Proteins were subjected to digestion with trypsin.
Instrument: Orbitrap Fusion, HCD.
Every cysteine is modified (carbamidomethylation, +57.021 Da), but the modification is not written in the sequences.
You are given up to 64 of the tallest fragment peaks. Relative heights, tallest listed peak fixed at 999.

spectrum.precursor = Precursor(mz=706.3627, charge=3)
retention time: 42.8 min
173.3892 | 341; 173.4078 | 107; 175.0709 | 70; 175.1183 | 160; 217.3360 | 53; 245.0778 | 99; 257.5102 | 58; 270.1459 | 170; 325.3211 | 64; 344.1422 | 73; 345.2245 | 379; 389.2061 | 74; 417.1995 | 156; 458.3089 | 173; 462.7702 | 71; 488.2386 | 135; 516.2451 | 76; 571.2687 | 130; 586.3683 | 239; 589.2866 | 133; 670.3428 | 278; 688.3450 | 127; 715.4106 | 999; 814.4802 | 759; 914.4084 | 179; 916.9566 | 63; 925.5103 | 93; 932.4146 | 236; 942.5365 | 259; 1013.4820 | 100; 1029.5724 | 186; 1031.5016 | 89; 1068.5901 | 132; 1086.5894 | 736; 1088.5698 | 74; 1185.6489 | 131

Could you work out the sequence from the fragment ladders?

Precursor: m/z 706.3627; charge: 3+; neutral mass: 2116.066 Da.

The y-ion series, read from the C-terminus, with a start of 19.018 (water plus a proton):
y1 175.1183: +156.1005 = R
y3 345.2245: +170.1062 = perhaps A + V, or G + L/I (order unknown)
y4 458.3089: +113.0844 = L/I
y5 586.3683: +128.0594 = Q
y6 715.4106: +129.0423 = E
y7 814.4802: +99.0696 = V
y8 942.5365: +128.0563 = Q
y9 1029.5724: +87.0359 = S
y10 1086.5894: +57.0170 = G
y11 1185.6489: +99.0595 = V
From the last y ion up to MH+: 931.42 = an unassigned stretch

b series (read from the N-terminus; start 1.007, a proton):
b2 175.0709: +174.0636 = possibly S + S
b4 417.1995: +242.1286 = perhaps E + L/I, or K + N (order unknown)
b5 488.2386: +71.0391 = A
b6 589.2866: +101.0480 = T
b7 688.3450: +99.0584 = V
b9 932.4146: +244.0696 = perhaps D + E, or M(+15.99) + P (order unknown)
b10 1031.5016: +99.0870 = V

What the steps support is <174.0636><242.1286>ATV<244.0696>VGSQVEQL<170.1062>R; they leave the rest open. I and L are not distinguished.

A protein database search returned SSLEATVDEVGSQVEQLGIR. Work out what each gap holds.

174.0636: SS, 174.064 by calculation
242.1286: LE, 242.127 by calculation
244.0696: DE, 244.070 by calculation
170.1062: GI, 170.106 by calculation
Total: 2116.065 Da calculated, 2116.066 Da from the precursor.

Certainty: almost certain
Ions assigned: {"175.0709": "b2", "175.1183": "y1", "245.0778": "internal-DE", "270.1459": "b3-H2O", "345.2245": "y3", "389.2061": "a4", "417.1995": "b4", "458.3089": "y4", "462.7702": "y8-H2O++", "488.2386": "b5", "571.2687": "b6-H2O", "586.3683": "y5", "589.2866": "b6", "670.3428": "b7-H2O", "688.3450": "b7", "715.4106": "y6", "814.4802": "y7", "914.4084": "b9-H2O", "925.5103": "y8-NH3", "932.4146": "b9", "942.5365": "y8", "1013.4820": "b10-H2O", "1029.5724": "y9", "1031.5016": "b10", "1068.5901": "y10-H2O", "1086.5894": "y10", "1185.6489": "y11"}